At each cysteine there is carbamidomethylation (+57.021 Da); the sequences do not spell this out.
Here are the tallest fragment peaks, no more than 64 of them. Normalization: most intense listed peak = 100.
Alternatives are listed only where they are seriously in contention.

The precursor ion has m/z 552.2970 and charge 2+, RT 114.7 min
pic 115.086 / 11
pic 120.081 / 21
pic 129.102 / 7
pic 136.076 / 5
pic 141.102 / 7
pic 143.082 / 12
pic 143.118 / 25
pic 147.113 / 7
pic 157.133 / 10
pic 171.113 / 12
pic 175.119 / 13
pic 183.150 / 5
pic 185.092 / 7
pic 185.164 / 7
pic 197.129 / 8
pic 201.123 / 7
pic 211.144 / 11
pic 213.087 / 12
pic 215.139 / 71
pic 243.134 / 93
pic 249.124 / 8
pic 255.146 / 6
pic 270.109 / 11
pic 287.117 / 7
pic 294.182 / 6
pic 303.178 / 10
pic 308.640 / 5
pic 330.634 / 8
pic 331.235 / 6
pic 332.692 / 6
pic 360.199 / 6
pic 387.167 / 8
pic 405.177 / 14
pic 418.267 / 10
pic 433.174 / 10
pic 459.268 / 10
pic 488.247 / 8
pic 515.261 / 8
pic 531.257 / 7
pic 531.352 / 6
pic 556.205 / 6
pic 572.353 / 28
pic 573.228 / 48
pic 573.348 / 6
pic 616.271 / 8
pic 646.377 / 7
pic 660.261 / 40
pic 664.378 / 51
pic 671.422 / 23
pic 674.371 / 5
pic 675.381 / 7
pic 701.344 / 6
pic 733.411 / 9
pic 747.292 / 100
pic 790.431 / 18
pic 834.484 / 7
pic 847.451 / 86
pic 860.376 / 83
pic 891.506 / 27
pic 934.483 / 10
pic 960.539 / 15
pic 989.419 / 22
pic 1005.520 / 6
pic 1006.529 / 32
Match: PDGYVLVQGR, firm, 99%
PTMs: none
Theoretical neutral mass: 1102.5771 Da
Precursor mass error: +2.1 ppm
Matched intensity: 18%
Cleavages seen: 8 of 9
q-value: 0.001
Source protein: Thioredoxin reductase (trxB, P9WHH1)
Protein positions: 265-274
Precursor neutral mass: 1102.579 Da
Cleavage: one end was not made by the enzyme
Annotated peaks: imm. Y 136.076, y1 175.119, a2 185.092, b2 213.087, b3 270.109, y3 360.199, a4 405.177, b4 433.174, y4 459.268, y5 572.353, y6 671.422, y7 834.484, y8 891.506, y9 1006.529

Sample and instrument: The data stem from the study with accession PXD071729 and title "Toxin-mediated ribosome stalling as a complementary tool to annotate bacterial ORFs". Sample organism: Mycobacterium tuberculosis H37Rv. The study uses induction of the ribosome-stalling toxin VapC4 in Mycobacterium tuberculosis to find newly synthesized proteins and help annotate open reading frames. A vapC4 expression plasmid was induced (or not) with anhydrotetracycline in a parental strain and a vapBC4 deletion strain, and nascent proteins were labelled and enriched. Digest: trypsin. For these measurements the instrument was Orbitrap Eclipse.